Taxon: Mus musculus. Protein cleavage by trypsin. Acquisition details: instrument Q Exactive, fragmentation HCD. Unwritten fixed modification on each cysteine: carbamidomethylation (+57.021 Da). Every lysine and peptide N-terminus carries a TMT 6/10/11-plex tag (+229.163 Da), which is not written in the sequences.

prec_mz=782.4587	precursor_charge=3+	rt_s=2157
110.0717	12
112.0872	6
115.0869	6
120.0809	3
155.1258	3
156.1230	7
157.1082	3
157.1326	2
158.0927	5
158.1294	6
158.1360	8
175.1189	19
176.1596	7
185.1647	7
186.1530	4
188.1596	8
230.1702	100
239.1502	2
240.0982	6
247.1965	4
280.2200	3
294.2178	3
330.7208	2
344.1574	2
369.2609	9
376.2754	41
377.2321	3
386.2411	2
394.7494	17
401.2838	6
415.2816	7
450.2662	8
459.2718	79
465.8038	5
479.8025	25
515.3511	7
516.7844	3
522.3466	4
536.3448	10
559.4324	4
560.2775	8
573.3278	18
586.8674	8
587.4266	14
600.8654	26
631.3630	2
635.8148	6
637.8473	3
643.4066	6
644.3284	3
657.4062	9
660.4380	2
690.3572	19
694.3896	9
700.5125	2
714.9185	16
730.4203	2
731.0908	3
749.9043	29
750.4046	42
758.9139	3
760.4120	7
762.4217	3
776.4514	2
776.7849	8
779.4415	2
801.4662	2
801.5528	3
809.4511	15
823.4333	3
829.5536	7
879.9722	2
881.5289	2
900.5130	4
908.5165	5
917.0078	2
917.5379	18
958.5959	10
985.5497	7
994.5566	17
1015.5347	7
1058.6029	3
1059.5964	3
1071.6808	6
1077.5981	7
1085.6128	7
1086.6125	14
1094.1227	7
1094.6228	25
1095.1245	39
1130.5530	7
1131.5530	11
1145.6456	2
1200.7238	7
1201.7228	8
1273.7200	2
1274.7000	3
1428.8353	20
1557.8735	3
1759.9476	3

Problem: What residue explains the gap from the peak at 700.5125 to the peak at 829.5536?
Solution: They sit 129.0411 apart, and that matches glutamate (E) (residue mass 129.0426).

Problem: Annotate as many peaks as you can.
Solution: y1 +K = 376.2754, y3 +QR = 660.4380, y3++ = 330.7208, y4++ +Q = 394.7494, y5 +E = 917.5379, y5++ = 459.2718, y6++ +D = 516.7844, y7 +L = 1145.6456, y7++ = 573.3278, y8 +E = 1274.7000, y8++ = 637.8473, y9++ +L = 694.3896, y10++ +E = 758.9139, y11++ +E = 823.4333, y12++ +L = 879.9722, b1 +K = 587.4266, b1++ = 294.2178, b2 +L = 700.5125, b3 +E = 829.5536, b3++ = 415.2816, b4 +E = 958.5959, b4++ = 479.8025, b5 +L = 1071.6808, b5++ = 536.3448, b6 +E = 1200.7238, b6++ = 600.8654, b7++ +L = 657.4062, b8 +D = 1428.8353, b8++ = 714.9185, b9 +E = 1557.8735, b9++ = 779.4415, b12++ +QQR = 985.5497, y2-NH3 = 515.3511, y3-NH3 = 643.4066, y4-NH3++ = 386.2411, y5-NH3 = 900.5130, y5-H2O++ = 450.2662, y6-NH3 = 1015.5347, y10-H2O++ = 749.9043, y10-NH3++ = 750.4046, a1 = 559.4324, a3 = 801.5528, p-H2O+++ = 776.4514, p-NH3+++ = 776.7849, immonium R-NH3 = 112.0872, intact tag = 230.1702, b6 M+1 = 1201.7228

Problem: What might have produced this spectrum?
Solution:
- KLEELELDEQQRK [99%]